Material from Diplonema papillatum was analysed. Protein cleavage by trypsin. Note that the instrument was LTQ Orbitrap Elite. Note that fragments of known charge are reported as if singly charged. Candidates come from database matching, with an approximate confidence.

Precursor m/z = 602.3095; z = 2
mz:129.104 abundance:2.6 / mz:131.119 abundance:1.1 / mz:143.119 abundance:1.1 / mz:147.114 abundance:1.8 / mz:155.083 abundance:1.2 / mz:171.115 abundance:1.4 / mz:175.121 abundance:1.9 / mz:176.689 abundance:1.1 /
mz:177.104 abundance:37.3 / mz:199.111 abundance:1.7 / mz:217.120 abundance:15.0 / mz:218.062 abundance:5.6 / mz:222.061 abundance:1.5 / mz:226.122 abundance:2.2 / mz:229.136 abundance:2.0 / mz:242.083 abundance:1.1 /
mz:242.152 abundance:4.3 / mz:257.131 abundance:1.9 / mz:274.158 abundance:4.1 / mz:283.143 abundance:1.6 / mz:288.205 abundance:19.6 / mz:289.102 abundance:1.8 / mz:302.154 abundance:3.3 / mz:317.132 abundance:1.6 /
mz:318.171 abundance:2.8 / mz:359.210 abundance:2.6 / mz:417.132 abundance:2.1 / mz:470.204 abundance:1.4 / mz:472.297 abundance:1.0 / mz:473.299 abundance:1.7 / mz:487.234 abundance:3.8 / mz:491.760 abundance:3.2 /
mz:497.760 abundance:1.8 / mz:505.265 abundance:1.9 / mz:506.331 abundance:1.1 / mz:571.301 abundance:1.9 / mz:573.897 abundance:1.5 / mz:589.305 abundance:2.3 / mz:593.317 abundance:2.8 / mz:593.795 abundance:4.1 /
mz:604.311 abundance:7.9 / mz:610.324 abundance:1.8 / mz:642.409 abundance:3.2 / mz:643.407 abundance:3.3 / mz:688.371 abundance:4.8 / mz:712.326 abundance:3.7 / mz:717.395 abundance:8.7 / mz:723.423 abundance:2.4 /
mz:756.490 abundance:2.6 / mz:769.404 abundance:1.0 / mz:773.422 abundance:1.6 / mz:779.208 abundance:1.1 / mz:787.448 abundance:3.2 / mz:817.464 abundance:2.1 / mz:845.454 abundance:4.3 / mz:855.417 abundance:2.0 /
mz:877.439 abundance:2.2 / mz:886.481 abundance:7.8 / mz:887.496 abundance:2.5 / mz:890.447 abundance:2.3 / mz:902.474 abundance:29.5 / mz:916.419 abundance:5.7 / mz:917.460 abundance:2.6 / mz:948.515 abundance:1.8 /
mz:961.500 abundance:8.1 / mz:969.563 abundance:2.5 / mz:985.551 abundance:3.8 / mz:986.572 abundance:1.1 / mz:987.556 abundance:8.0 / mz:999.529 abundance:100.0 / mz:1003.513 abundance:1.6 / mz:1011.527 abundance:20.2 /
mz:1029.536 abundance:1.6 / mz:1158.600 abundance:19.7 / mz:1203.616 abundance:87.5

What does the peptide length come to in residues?
It has 10 residues.

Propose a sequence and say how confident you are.
[Carbamidomethyl]-FPGQLNSDLR, probability 85%; other, probability 15%

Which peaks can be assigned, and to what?
y1 (175.12) | y2 (288.21) | y5 (604.31) | y6 (717.40) | y7 (845.45) | y8 (902.47) | y9 (999.53) | b2 (302.15) | b4 (487.23) | b8 (916.42) | y9-NH3^2+ (491.76) | b4-NH3 (470.20) | a1 (177.10) | a2 (274.16) | p-H2O^2+ (593.32) | p-NH3^2+ (593.80) | p (1203.62) | internal PG (155.08) | internal QL (242.15) | internal PGQ (283.14)

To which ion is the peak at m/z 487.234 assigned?
It is b4 at m/z 487.234: the first 4 residues (FPGQ), charge 1+.